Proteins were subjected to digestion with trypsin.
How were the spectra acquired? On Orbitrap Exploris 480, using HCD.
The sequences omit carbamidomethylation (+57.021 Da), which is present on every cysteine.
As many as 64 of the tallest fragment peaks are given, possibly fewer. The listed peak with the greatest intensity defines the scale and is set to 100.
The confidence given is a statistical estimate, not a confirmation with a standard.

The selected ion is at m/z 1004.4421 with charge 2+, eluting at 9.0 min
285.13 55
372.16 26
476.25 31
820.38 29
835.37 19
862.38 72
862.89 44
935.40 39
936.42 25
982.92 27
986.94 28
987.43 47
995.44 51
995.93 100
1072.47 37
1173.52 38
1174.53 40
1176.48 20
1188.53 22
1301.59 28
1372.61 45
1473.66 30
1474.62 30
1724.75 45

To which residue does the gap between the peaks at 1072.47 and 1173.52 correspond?
That is a gap of 101.05, so it matches threonine (T) (residue mass 101.05).

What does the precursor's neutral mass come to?
(m/z − 1.00728) × 2 = 2006.870 Da.

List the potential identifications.
FHSYTAQTHDTQDEATR (almost certain, 99%)

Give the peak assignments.
- b2, 285.13
- b3, 372.16
- y4, 476.25
- y7, 820.38
- b7, 835.37
- y15++, 862.38
- y8, 935.40
- b8, 936.42
- precursor-H2O++, 995.44
- precursor-NH3++, 995.93
- y9, 1072.47
- y10, 1173.52
- y10 iso1, 1174.53
- b10, 1188.53
- y11, 1301.59
- y12, 1372.61
- y13, 1473.66

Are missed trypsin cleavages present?
Zero missed sites.